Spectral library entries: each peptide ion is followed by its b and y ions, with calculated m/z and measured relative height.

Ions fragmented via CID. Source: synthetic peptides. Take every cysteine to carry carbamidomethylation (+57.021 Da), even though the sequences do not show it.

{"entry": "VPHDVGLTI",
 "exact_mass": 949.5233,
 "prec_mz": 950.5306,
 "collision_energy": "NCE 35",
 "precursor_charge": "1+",
 "data": [[334.187, 5, "b3"], [449.214, 6, "b4"], [502.324, 3, "y5"], [548.283, 10, "b5"], [605.304, 13, "b6"], [718.388, 31, "b7"], [754.409, 100, "y7"], [819.436, 18, "b8"], [851.462, 5, "y8"]]}

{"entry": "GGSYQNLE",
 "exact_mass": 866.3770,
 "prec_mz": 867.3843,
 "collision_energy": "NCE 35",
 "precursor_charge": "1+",
 "data": [[493.204, 10, "b5"], [503.246, 4, "y4"], [607.247, 14, "b6"], [666.309, 5, "y5"], [720.331, 100, "b7"], [753.341, 4, "y6"], [810.363, 3, "y7"]]}

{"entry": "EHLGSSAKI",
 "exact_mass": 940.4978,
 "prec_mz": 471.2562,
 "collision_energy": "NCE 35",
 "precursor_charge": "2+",
 "data": [[260.197, 17, "y2"], [267.109, 42, "b2"], [341.661, 17, "b7++"], [380.193, 42, "b3"], [405.709, 42, "b8++"], [406.735, 33, "y8++"], [418.266, 17, "y4"], [505.298, 8, "y5"], [562.320, 100, "y6"], [675.404, 100, "y7"], [682.315, 33, "b7"], [810.410, 17, "b8"]]}

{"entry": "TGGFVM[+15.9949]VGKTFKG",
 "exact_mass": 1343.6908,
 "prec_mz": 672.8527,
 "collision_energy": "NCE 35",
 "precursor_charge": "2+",
 "data": [[204.134, 6, "y2"], [216.098, 7, "b3"], [351.203, 10, "y3"], [363.166, 26, "b4"], [368.721, 2, "y7++"], [442.239, 5, "y8++"], [447.231, 12, "b9++"], [452.250, 31, "y4"], [462.235, 28, "b5"], [491.773, 31, "y9++"], [497.755, 7, "b10++"], [565.307, 21, "y10++"], [571.289, 10, "b11++"], [580.345, 19, "y5"], [593.818, 41, "y11++"], [609.270, 19, "b6"], [622.329, 36, "y12++"], [635.337, 33, "b12++"], [637.367, 98, "y6"], [708.339, 26, "b7"], [736.435, 41, "y7"], [765.360, 8, "b8"], [883.471, 92, "y8"], [893.455, 28, "b9"], [982.539, 53, "y9"], [994.503, 28, "b10"], [1129.607, 7, "y10"], [1141.571, 100, "b11"], [1186.629, 2, "y11"]]}

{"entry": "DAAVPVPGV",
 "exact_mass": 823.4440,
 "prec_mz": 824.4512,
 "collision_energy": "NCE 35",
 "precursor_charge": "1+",
 "data": [[258.108, 10, "b3"], [272.160, 47, "y3"], [357.177, 29, "b4"], [454.230, 14, "b5"], [468.282, 100, "y5"], [553.298, 76, "b6"], [567.350, 6, "y6"], [638.387, 2, "y7"], [650.351, 2, "b7"], [707.372, 4, "b8"]]}

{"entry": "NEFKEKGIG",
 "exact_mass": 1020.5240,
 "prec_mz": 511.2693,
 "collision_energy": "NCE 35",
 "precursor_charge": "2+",
 "data": [[189.123, 3, "y2"], [244.093, 17, "b2"], [246.145, 2, "y3"], [316.192, 1, "y6++"], [374.240, 5, "y4"], [388.701, 16, "b6++"], [389.727, 15, "y7++"], [391.161, 14, "b3"], [417.211, 3, "b7++"], [454.248, 29, "y8++"], [473.753, 14, "b8++"], [503.282, 100, "y5"], [631.377, 19, "y6"], [648.299, 4, "b5"], [776.394, 8, "b6"], [778.446, 42, "y7"], [833.415, 4, "b7"]]}

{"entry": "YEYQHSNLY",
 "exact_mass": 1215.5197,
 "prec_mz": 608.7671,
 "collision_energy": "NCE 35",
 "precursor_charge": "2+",
 "data": [[182.081, 10, "y1"], [293.113, 18, "b2"], [295.165, 10, "y2"], [409.208, 1, "y3"], [456.177, 3, "b3"], [461.688, 9, "b7++"], [462.714, 4, "y7++"], [496.240, 6, "y4"], [518.230, 100, "b8++"], [527.235, 2, "y8++"], [584.235, 3, "b4"], [633.299, 6, "y5"], [721.294, 5, "b5"], [761.358, 4, "y6"], [808.326, 3, "b6"], [922.369, 18, "b7"], [924.421, 33, "y7"], [1035.453, 41, "b8"], [1053.464, 2, "y8"]]}

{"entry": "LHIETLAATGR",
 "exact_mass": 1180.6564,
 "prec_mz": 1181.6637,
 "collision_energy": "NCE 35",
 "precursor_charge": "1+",
 "data": [[364.234, 6, "b3"], [404.225, 4, "y4"], [475.262, 7, "y5"], [493.277, 6, "b4"], [588.346, 7, "y6"], [594.325, 18, "b5"], [689.394, 100, "y7"], [707.409, 32, "b6"], [778.446, 50, "b7"], [818.437, 8, "y8"], [849.483, 51, "b8"], [931.521, 11, "y9"], [950.531, 36, "b9"], [1007.552, 17, "b10"], [1068.580, 11, "y10"]]}

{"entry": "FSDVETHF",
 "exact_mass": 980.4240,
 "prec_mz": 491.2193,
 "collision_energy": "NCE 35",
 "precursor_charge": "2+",
 "data": [[166.086, 11, "y1"], [235.108, 35, "b2"], [267.121, 5, "y4++"], [303.145, 6, "y2"], [350.135, 19, "b3"], [374.169, 3, "y6++"], [404.193, 18, "y3"], [408.680, 21, "b7++"], [417.685, 8, "y7++"], [449.203, 15, "b4"], [533.235, 45, "y4"], [578.246, 6, "b5"], [632.304, 26, "y5"], [679.293, 3, "b6"], [747.331, 100, "y6"], [816.352, 17, "b7"], [834.363, 27, "y7"]]}